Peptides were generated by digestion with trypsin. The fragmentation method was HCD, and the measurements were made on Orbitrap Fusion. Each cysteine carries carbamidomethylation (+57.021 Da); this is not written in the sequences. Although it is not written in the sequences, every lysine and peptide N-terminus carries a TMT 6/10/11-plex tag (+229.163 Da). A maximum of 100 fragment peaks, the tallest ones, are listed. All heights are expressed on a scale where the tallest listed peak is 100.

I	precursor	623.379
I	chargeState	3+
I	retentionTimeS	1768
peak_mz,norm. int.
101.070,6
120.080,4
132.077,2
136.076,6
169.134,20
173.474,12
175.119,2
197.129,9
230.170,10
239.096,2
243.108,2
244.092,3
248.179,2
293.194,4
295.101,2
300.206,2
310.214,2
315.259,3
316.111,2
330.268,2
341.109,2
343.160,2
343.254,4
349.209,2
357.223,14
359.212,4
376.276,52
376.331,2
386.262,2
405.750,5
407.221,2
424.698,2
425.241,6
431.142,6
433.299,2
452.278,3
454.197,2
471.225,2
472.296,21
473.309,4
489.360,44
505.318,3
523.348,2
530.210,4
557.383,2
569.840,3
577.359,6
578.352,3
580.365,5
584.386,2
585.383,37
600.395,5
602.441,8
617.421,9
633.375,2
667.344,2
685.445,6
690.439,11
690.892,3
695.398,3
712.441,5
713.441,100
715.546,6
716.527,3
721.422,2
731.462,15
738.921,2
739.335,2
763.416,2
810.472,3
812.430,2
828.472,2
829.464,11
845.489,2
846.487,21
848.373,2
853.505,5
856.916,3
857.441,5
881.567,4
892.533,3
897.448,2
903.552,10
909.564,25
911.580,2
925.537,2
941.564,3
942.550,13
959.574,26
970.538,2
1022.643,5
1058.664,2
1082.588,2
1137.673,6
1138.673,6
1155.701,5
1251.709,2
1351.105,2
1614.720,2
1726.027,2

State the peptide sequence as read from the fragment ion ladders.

At charge 3+, a precursor m/z of 623.379 gives a neutral mass of 1867.115 Da.

y-ion series, C-terminus onward, starting at 19.018 (water plus a proton):
y1 376.276: +357.258 = K(+229.16)
y2 489.360: +113.084 = L/I
y3 617.421: +128.061 = Q
y4 731.462: +114.041 = N
y5 846.487: +115.025 = D
y6 959.574: +113.087 = L/I
y8 1155.701: +196.127 = a gap (could be P + V, in either order)
Step from the final y ion to the whole peptide (MH+): 712.42 = an unresolved gap

b series, read from the N-terminus, beginning at a proton (1.007):
b1 359.212: +358.205 = E with the terminal +229.16
b2 472.296: +113.084 = L/I
b3 585.383: +113.087 = L/I
b4 713.441: +128.058 = Q
b6 909.564: +196.123 = a gap (could be P + V, in either order)
b7 1022.643: +113.079 = L/I
b8 1137.673: +115.030 = D
b9 1251.709: +114.036 = N
From the last b ion to the whole peptide (MH+, less water): 598.40 = an unresolved gap

Partial sequence: ELLQ[196.123 Da]LDNQLK. Read L as L or I.

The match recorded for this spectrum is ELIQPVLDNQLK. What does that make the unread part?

196.123 Da is PV, whose residues add up to 196.121.
Calculated mass 1867.118 Da; observed 1867.115 Da.

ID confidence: 99%
Fragment matches:
| m/z | ion |
|---|---|
| 713.441 | b4 |
| 376.276 | y1 |
| 489.360 | y2 |
| 585.383 | b3 |
| 959.574 | y6 |
| 909.564 | b6 |
| 472.296 | b2 |
| 846.487 | y5 |
| 169.134 | PV-CO internal |
| 731.462 | y4 |
| 942.550 | y6-NH3 |
| 829.464 | y5-NH3 |
| 230.170 | intact tag |
| 617.421 | y3 |
| 197.129 | PV internal |
| 1138.673 | y8-NH3 |
| 425.241 | PVLD internal |
| 685.445 | a4 |
| 101.070 | Q immonium |
| 1137.673 | b8 |
| 1022.643 | b7 |
| 600.395 | y3-NH3 |
| 1155.701 | y8 |
| 881.567 | a6 |
| 359.212 | b1 |
| 578.352 | y8^2 |
| 569.840 | y8-NH3^2 |
| 892.533 | b6-NH3 |
| 941.564 | y6-H2O |
| 667.344 | PVLDNQ internal |
| 1251.709 | b9 |
| 343.160 | LDN internal |
| 310.214 | PVL internal |
| 243.108 | NQ internal |
| 557.383 | a3 |
| 828.472 | y5-H2O |
| 633.375 | y9-H2O^2 |